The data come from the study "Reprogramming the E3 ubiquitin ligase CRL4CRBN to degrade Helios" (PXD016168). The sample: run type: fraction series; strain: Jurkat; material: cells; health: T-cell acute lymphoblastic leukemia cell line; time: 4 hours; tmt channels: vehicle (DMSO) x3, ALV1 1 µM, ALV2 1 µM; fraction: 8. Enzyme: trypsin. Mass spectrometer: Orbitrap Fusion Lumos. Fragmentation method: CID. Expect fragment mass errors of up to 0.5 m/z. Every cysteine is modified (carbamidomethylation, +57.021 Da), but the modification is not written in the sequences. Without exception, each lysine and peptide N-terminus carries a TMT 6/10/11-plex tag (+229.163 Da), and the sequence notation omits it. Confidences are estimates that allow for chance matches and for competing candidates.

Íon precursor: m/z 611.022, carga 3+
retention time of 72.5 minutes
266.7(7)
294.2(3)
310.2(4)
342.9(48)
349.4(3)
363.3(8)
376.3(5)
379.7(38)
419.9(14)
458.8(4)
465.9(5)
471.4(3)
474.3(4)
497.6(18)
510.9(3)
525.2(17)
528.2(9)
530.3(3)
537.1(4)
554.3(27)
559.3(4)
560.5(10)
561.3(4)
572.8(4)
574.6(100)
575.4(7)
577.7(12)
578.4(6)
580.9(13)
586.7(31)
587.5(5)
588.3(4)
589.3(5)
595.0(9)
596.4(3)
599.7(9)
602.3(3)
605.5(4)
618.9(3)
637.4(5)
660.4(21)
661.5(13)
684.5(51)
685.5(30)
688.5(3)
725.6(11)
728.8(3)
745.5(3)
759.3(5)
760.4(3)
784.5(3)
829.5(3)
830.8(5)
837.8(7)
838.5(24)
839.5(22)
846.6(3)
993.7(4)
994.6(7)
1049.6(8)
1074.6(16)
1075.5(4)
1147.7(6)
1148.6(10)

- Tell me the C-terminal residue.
  Lysine, K.

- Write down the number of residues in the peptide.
  It contains 12 residues.

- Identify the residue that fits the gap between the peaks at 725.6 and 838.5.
  For a gap of 112.9, the match is leucine or isoleucine (L/I), with residue mass 113.1.

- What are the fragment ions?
  - y4++, 342.9
- b4++, 363.3
- y1+, 376.3
- b5++, 419.9
- b2+, 474.3
- y7++, 497.6
- b7++, 525.2
- y8++, 554.3
- a3+, 560.5
- b8++, 574.6
- y4+, 684.5
- y4+ isotope, 685.5
- b4+, 725.6
- b5+, 838.5
- y7+, 993.7
- b8+, 1147.7

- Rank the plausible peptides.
  DENHLPLVPPNK (0.99)

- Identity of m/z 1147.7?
  That's b8+ at m/z 1147.7, in other words the first 8 residues (DENHLPLV), charge 1+.

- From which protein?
  Nesprin-2 (SYNE2, Q8WXH0), residues 451 to 462.

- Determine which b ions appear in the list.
  b2, b4, b5, b7 and b8.